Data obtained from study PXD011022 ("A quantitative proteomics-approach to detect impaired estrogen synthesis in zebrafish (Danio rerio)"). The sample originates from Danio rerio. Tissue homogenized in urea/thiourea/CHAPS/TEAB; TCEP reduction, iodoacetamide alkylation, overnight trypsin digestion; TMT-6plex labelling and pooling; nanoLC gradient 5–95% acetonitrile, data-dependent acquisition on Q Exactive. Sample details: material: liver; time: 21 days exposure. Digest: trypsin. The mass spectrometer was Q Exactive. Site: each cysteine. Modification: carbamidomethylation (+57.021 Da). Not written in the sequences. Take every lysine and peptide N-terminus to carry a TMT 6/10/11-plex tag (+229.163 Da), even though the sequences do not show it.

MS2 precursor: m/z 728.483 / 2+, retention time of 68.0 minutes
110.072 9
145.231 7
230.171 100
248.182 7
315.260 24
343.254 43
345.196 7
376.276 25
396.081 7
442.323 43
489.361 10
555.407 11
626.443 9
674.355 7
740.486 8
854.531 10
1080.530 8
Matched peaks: [(376.28, "y1 +K"), (489.36, "y2 +L"), (343.25, "b1 +L"), (442.32, "b2 +V"), (555.41, "b3 +I"), (626.44, "b4 +A"), (740.49, "b5 +N"), (854.53, "b6 +N"), (315.26, "a1"), (230.17, "intact tag")]
Candidate: LVIANNILK (99%)
Formula: C62[13C]8H124N14[15N]2O16
Theoretical neutral mass: 1454.9590 Da
Backbone bonds with an ion: 8 of 8
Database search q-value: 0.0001
Measured neutral mass: 1454.951 Da
Order not shown by the fragments: none